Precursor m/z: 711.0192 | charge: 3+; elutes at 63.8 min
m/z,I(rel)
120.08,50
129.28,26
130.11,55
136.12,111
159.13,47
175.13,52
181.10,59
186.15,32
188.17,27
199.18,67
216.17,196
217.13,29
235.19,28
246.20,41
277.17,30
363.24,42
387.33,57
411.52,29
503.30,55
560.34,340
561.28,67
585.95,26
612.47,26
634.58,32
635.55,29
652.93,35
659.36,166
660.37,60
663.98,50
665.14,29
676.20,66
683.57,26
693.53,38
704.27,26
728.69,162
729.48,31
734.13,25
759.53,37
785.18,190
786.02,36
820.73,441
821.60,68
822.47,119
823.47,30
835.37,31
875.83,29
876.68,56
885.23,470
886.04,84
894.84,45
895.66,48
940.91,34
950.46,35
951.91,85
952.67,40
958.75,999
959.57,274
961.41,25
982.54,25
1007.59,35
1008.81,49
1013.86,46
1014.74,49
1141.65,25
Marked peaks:
y1 175.13
y3 387.33
y6 759.53
y10++ 585.95
y11++ 663.98
y12++ 728.69
y13++ 785.18
y14++ 820.73
y15++ 885.23
y16++ 958.75
b2 216.17
b3 363.24
b8 961.41
y5-H2O 612.47
b2-NH3 199.18
b6-NH3 659.36
a2 188.17
imm F 120.08
b6-NH3 M+1 660.37
Sequences that fit:
1) SQFEALERPQADEQDIVR [0.99]
Explained intensity: 55%
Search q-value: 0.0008
Residues the ladder does not order: S1-Q2, P9-D12, E13-D15, I16-V17

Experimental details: Peptides were produced with trypsin as the protease. Acquired on Orbitrap Fusion with HCD. Fragment m/z values are accurate only to about 0.5.